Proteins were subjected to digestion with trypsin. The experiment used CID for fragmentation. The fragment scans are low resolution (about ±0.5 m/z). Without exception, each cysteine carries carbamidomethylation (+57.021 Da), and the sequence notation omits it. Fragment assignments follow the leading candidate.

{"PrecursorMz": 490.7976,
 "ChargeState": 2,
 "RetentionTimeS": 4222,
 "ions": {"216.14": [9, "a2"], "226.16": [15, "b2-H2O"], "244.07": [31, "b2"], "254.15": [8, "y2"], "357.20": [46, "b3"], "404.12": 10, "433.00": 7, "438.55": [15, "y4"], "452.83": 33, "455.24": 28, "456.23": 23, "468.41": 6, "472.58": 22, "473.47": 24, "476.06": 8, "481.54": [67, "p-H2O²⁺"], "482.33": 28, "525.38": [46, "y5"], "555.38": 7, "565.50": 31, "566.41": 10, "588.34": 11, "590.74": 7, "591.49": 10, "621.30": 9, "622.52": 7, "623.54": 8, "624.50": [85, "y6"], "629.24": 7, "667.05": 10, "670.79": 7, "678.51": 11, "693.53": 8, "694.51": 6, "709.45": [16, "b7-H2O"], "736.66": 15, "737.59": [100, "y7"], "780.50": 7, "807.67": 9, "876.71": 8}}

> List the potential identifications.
{"NELVSLAVK(+8)": "near certain"}

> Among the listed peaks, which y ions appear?
y2, y4, y5, y6 and y7.